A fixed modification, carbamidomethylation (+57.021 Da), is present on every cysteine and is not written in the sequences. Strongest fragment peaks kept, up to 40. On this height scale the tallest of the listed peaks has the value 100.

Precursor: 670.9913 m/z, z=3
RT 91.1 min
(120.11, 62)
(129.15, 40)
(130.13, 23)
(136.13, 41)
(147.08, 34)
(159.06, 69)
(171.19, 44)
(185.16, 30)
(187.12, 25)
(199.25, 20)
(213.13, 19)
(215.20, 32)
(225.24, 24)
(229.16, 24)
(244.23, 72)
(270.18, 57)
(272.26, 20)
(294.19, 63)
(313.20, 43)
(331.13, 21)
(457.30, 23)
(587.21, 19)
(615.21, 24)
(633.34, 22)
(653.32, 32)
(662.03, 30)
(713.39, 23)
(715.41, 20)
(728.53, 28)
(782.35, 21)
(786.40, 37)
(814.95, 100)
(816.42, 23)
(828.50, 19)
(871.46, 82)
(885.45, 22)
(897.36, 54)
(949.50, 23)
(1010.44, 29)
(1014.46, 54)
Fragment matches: 147.08 y1 +K, 294.19 y2 +F, 1014.46 y8, 786.40 y12²⁺, 814.95 y13²⁺ +G, 871.46 y14²⁺ +L, 949.50 y16²⁺ +GV, 633.34 y16³⁺, 171.19 b2 +LG, 270.18 b3 +V, 129.15 y1-H2O, 120.11 F immonium, 136.13 Y immonium
Matches:
1. LGVLGDW(diox)SHPYLTMDFK (prob. 0.75)
2. LGVLGDWSHPYLTM(diox)DFK (prob. 0.10)
Localization is not certain.

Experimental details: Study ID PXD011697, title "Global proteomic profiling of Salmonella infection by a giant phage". Experimental condition: organism: Salmonella enterica serovar Typhimurium; material: cells; medium: M9CA medium with glucose. Peptides were generated by digestion with trypsin. Data were collected on Orbitrap Fusion Lumos. Fragment masses are of low resolution, good to about 0.5 m/z.